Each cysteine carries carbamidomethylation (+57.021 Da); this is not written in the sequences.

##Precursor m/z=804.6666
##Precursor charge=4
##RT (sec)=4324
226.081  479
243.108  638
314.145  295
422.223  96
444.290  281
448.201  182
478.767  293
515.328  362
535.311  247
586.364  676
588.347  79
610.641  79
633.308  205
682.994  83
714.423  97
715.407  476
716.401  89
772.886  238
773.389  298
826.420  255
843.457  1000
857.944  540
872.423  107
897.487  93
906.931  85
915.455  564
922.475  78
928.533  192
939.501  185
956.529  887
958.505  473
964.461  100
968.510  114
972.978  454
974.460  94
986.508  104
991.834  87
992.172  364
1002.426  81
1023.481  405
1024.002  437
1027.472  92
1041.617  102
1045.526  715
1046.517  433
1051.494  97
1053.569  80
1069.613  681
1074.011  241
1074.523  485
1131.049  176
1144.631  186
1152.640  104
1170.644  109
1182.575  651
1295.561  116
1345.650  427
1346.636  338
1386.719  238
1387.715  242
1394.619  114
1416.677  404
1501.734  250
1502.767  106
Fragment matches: 444.290 y(4), 515.328 y(5) +A, 586.364 y(6) +A, 715.407 y(7) +E, 958.505 y(9) +DQ, 1045.526 y(10) +S, 1182.575 y(11) +H, 1345.650 y(12) +Y, 1416.677 y(13) +A, 772.886 y(14)(2+) +K, 857.944 y(16)(2+) +GI, 915.455 y(17)(2+) +N(+0.98), 610.641 y(17)(3+), 972.978 y(18)(2+) +D, 1023.481 y(19)(2+) +T, 1074.011 y(20)(2+) +T, 991.834 y(27)(3+), 243.108 b(2) +NQ, 314.145 b(3) +A, 633.308 b(5) +YR, 843.457 b(7) +PL, 422.223 b(7)(2+), 956.529 b(8) +L, 478.767 b(8)(2+), 1069.613 b(9) +L, 535.311 b(9)(2+), 1170.644 b(10) +T, 1386.719 b(12) +TD, 906.931 y(17)-NH3(2+), 964.461 y(18)-NH3(2+), 226.081 b(2)-NH3, 826.420 b(7)-NH3, 939.501 b(8)-NH3, 1152.640 b(10)-H2O, 928.533 a(8), 1041.617 a(9), 773.389 y(14)(2+) iso1, 1387.715 b(12) iso1
Top candidate: NQAYRPLLLTTDN(+0.98)GIKAYHSDQEAAGLVR 98%
Elemental formula: C140H223N41O46; Theoretical neutral mass: 3214.6371 Da; Precursor error: +0.1 ppm; Bonds covered: 20 of 28; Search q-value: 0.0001

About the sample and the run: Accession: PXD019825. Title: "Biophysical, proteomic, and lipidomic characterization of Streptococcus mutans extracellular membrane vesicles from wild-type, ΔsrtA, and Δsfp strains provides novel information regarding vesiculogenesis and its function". The sample was prepared from Streptococcus mutans serotype C. The sample: material: cytoplasmic membrane; medium: Terleckyj defined medium; genotype: sfp deletion. The proteins had been digested by trypsin. The instrument in this experiment was Q Exactive HF.